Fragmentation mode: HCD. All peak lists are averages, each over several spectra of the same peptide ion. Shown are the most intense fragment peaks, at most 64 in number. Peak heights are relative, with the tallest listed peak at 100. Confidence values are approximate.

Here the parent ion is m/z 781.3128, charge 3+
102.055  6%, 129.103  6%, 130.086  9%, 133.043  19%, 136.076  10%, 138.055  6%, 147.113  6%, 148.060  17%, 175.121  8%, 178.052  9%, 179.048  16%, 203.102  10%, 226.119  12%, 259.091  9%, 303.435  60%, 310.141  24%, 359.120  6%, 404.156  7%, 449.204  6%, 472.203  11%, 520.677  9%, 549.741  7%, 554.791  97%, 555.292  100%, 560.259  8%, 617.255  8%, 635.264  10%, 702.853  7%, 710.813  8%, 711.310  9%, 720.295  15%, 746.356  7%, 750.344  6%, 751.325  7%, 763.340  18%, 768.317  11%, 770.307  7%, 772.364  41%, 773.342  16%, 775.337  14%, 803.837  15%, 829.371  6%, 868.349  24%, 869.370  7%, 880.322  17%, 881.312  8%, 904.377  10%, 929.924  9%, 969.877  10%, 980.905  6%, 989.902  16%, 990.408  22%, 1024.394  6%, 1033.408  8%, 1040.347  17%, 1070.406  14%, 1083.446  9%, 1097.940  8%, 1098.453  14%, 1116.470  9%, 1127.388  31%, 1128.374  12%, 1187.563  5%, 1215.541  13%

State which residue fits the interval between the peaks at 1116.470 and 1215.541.
Spacing 99.071 -> valine (V), residue mass 99.068.

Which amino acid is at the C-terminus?
That is cysteine (C).

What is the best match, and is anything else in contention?
TTC[+57.0215]YRPSYSVSC[+57.0215]C[+57.0215]C[+57.0215]RPQC[+57.0215]
Conf.: firm

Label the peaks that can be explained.
- 179.05: y1
- 404.16: y3
- 560.26: y4
- 720.30: y5
- 880.32: y6
- 1040.35: y7
- 520.68: y7++
- 1127.39: y8
- 990.41: y15++
- 1070.41: y16++
- 203.10: b2
- 1116.47: b9
- 1215.54: b10
- 969.88: b15++
- 1098.45: b9-H2O
- 549.74: b9-H2O++
- 133.04: immonium C(cam)
- 136.08: immonium Y
- 881.31: y6 isotope
- 1128.37: y8 isotope